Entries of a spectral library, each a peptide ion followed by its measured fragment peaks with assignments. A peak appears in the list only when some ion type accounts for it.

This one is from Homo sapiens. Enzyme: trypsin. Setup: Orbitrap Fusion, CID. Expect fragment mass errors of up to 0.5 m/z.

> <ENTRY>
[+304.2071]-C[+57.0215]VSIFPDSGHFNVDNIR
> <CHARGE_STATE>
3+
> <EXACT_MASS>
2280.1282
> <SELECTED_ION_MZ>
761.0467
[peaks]
m/z: 402.28 Int.: 16 y3
m/z: 465.22 Int.: 9 b1
m/z: 507.96 Int.: 23 y8 2+
m/z: 517.33 Int.: 13 y4
m/z: 564.30 Int.: 9 b2
m/z: 570.92 Int.: 9 y10-H2O 2+
m/z: 579.99 Int.: 49 y10 2+
m/z: 616.29 Int.: 7 y5
m/z: 633.41 Int.: 21 b3-H2O
m/z: 651.36 Int.: 21 b3
m/z: 677.01 Int.: 10 y12-H2O 2+
m/z: 686.05 Int.: 100 y12 2+
m/z: 730.39 Int.: 27 y6
m/z: 731.42 Int.: 17 y6 isotope
m/z: 746.50 Int.: 25 b4-H2O
m/z: 764.44 Int.: 12 b4
m/z: 776.52 Int.: 13 b11 2+
m/z: 833.65 Int.: 12 b12 2+
m/z: 873.95 Int.: 7 b13-H2O 2+
m/z: 877.52 Int.: 42 y7
m/z: 878.57 Int.: 21 y7 isotope
m/z: 883.19 Int.: 15 b13 2+
m/z: 893.51 Int.: 9 b5-H2O
m/z: 911.51 Int.: 56 b5
m/z: 912.51 Int.: 23 b5 isotope
m/z: 940.61 Int.: 42 b14 2+
m/z: 997.75 Int.: 9 b15 2+
m/z: 1014.55 Int.: 8 y8
m/z: 1071.63 Int.: 8 y9
m/z: 1123.63 Int.: 21 b7
m/z: 1124.62 Int.: 8 b7 isotope
m/z: 1267.64 Int.: 7 b9
m/z: 1370.69 Int.: 26 y12
m/z: 1371.66 Int.: 14 y12 isotope
//
Assignment confidence: almost certain, 99%